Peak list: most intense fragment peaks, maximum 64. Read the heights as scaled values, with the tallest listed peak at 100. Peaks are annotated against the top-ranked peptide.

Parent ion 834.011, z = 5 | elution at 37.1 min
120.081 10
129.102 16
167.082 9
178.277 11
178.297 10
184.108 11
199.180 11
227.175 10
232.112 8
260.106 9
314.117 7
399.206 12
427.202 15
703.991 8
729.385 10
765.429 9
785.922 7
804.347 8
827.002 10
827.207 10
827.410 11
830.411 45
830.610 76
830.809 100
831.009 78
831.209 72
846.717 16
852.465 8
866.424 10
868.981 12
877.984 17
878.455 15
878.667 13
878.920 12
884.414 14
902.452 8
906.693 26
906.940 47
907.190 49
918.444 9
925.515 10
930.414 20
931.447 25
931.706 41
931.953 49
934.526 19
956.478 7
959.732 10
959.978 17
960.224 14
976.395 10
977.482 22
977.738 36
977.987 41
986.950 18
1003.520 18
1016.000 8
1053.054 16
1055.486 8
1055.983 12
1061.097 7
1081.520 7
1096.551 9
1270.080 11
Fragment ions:
- y3, 399.206
- y7, 804.347
- y9, 976.395
- y18^2, 930.414
- y19^2, 986.950
- y20^2, 1055.486
- y20^3, 703.991
- y24^3, 846.717
- y25^3, 884.414
- b2, 260.106
- b3-NH3, 314.117
- b4-NH3, 427.202
- a2, 232.112
- p-H2O^5, 830.411
- p-NH3^5, 830.610
- p-NH3^5 isotope, 830.809
- p-NH3^5 2nd isotope, 831.009
- p-NH3^5 3rd isotope, 831.209
- y20^2 isotope, 1055.983
Ranked matches:
* QMALVLDRIC(cam)TTLIGLEEHLNALDRAAGDGDC(cam)GSTHSR	60%
Neutral mass: 4165.019 Da

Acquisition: Sampled organism(s): Mus musculus. Peptides were generated by digestion with trypsin. Spectra were recorded on LTQ Orbitrap Elite using HCD fragmentation.